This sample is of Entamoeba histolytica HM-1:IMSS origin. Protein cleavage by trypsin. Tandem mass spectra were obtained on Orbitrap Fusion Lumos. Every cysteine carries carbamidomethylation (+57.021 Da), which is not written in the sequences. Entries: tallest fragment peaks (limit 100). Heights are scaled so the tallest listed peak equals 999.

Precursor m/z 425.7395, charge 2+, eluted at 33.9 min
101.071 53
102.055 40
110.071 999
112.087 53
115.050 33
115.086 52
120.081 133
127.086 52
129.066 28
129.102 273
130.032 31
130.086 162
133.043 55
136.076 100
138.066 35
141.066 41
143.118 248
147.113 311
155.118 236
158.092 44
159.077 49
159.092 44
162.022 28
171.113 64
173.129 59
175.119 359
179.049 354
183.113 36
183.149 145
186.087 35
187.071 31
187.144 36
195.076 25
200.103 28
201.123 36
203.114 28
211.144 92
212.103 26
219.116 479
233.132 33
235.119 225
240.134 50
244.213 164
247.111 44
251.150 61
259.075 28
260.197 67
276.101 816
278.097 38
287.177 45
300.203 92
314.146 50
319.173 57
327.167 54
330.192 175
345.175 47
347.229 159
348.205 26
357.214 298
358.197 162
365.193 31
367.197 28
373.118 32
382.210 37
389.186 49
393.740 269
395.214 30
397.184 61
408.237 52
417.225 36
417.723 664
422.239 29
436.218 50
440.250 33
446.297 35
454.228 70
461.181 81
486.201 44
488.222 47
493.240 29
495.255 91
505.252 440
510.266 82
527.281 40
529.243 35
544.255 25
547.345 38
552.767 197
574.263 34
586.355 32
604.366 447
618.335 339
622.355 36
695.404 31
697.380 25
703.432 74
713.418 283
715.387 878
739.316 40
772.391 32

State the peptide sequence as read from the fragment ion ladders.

The precursor at m/z 425.7395 with charge 2+ has a neutral mass of 849.464 Da.

Starting from water plus a proton (19.018), the y series reads from the C-terminus:
y1 147.113: +128.095 = K
y2 260.197: +113.084 = L/I
y3 347.229: +87.032 = S
y4 446.297: +99.068 = V
y5 547.345: +101.048 = T
y6 604.366: +57.021 = G
y7 703.432: +99.066 = V
Interval from the last y ion to the full peptide (MH+): 147.04 = M(+15.99)

Record: peptide M[Oxidation]VGTVSIK, matched; mass 849.463 Da, calculated. Caveat: nothing in these steps tells L from I.

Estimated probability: 99%
Ions assigned: 219.116 (a2) | 604.366 (y6) | 147.113 (y1) | 129.102 (y1-H2O) | 393.740 (parent-CH4SO 2+) | 130.086 (y1-NH3) | 347.229 (y3) | 703.432 (y7) | 260.197 (y2) | 240.134 (b3-CH4SO) | 247.111 (b2) | 527.281 (b6-CH4SO) | 547.345 (y5) | 183.113 (b2-CH4SO) | 417.225 (parent-NH3 2+) | 446.297 (y4) | 440.250 (b5-CH4SO) | 586.355 (y6-H2O)
Probable co-eluting peptide: HPLWGSR (2+, m/z 426.73): 175.119 (y1) | 235.119 (b2) | 319.173 (y3) | 348.205 (b3) | 505.252 (y4) | 618.335 (y5) | 715.387 (y6)